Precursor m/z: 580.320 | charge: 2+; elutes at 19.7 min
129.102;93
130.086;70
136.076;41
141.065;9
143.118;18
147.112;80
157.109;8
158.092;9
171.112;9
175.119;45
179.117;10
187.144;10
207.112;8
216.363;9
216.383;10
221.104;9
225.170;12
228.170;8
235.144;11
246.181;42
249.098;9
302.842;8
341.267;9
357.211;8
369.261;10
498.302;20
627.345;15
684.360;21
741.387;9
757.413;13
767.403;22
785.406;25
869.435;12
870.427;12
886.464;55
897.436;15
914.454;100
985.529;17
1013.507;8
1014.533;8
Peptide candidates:
1. RLVEEGTEVK	99%
Mods: none
Molecular formula: C49H86N14O18
Matched intensity: 70%
Backbone bonds with an ion: 7 of 9
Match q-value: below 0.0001
Source protein: N-acetylglucosamine-specific PTS system, EIICBA component (nagE, B4ESJ1)
Residues: 617-626
Organism: Proteus mirabilis
Measured neutral mass: 1158.625 Da
Assigned peaks:
129.102;93 y_1-H2O
130.086;70 y_1-NH3
136.076;41 ?
141.065;9 ?
143.118;18 ?
147.112;80 y_1
157.109;8 ?
158.092;9 ?
171.112;9 ?
175.119;45 ?
179.117;10 ?
187.144;10 ?
207.112;8 ?
216.363;9 ?
216.383;10 ?
221.104;9 ?
225.170;12 ?
228.170;8 y_2-H2O
235.144;11 ?
246.181;42 y_2
249.098;9 ?
302.842;8 ?
341.267;9 a_3
357.211;8 y_3-H2O
369.261;10 b_3
498.302;20 b_4
627.345;15 b_5
684.360;21 b_6
741.387;9 ?
757.413;13 a_7
767.403;22 b_7-H2O
785.406;25 b_7
869.435;12 ?
870.427;12 ?
886.464;55 a_8
897.436;15 b_8-NH3
914.454;100 b_8
985.529;17 y_9-H2O
1013.507;8 b_9
1014.533;8 ?

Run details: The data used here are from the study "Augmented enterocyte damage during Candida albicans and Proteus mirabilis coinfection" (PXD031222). Organisms in this study: Candida albicans and Proteus mirabilis HI4320. The peptides come from proteins digested with trypsin. Measurements were performed with Q Exactive HF as the instrument.